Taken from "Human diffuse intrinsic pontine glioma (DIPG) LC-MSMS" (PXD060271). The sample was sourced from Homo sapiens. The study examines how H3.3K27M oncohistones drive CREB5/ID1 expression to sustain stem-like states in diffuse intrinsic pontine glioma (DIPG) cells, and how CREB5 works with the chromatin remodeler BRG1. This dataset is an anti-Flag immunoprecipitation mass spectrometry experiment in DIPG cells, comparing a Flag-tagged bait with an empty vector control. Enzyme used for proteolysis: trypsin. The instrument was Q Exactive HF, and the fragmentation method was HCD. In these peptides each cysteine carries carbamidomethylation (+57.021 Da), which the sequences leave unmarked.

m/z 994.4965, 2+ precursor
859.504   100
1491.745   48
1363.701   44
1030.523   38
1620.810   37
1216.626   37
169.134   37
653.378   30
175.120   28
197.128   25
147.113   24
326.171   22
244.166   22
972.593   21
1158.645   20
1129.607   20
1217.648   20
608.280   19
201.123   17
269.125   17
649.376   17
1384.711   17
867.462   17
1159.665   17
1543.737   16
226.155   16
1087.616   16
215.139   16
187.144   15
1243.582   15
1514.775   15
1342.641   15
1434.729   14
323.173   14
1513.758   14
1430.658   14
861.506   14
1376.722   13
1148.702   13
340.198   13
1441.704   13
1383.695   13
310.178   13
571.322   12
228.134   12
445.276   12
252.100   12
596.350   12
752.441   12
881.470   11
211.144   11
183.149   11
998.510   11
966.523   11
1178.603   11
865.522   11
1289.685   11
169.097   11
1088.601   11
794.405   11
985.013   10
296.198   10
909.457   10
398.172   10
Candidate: NGPVEGAFSVYSD[Dehydrated]FLLYK
Match probability: 0.55
Alternative assignments: NGPVEGAFSVYS[Dehydrated]DFLLYK (prob. 0.30)
Protein's organism: Homo sapiens; Precursor neutral mass: 1986.978 Da
Fragment matches (first sequence): 147.113 (y1) | 252.100 (b3-NH3) | 269.125 (b3) | 310.178 (y2) | 326.171 (PVE internal) | 867.462 (y7) | 1030.523 (y8) | 1129.607 (y9) | 1216.626 (y10) | 1363.701 (y11) | 1434.729 (y12) | 1491.745 (y13) | 1620.810 (y14)